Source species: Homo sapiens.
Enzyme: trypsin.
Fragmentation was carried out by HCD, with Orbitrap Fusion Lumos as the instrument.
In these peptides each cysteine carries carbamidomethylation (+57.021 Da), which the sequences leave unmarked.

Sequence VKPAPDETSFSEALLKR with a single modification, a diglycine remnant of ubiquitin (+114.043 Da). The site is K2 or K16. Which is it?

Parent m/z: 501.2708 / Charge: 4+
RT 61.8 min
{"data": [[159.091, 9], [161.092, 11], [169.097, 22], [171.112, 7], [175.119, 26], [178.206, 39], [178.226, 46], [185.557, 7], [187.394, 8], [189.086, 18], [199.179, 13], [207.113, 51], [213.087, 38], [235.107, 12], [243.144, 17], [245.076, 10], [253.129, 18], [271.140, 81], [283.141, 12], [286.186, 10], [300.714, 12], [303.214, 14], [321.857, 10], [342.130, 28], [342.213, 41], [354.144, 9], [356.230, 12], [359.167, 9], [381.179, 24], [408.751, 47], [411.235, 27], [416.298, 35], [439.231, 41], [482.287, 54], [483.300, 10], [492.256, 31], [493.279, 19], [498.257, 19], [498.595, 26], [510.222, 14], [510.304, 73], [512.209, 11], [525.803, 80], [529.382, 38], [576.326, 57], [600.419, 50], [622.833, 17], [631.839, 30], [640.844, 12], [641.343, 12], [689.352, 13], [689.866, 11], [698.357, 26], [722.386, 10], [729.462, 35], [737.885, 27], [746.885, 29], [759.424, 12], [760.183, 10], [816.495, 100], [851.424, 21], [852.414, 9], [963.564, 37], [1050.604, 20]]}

The answer is K2, corresponding to VK(+114.04)PAPDETSFSEALLKR. Looking at b4 at 510.304, y9^2 at 525.803 and y7 at 816.495, the match is with K2, not with K16.

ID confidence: 99%
Peak annotations:
816.50,y7
525.80,y9^2
510.30,b4
576.33,y10^2
482.29,y8^2
207.11,internal SF-CO
600.42,y5
408.75,y7^2
342.21,b2
529.38,y4
213.09,internal PD
963.56,y8
729.46,y6
416.30,y3
631.84,y11-H2O^2
746.89,y13^2
342.13,internal PDE
737.89,y13-H2O^2
411.24,internal K(+114.04)PA
698.36,y12^2
175.12,y1
498.60,y13^3+i
381.18,internal PAPD
169.10,internal PA
851.42,b7
1050.60,y9
493.28,b4-NH3
498.26,y13^3
189.09,internal TS
510.22,internal PAPDE
303.21,y2
689.35,y12-H2O^2
641.34,y11^2+i
235.11,internal SF
640.84,y11^2
300.71,y5^2
356.23,y6-H2O^2
161.09,internal TS-CO
722.39,b6
286.19,y2-NH3
245.08,internal DE
321.86,y8^3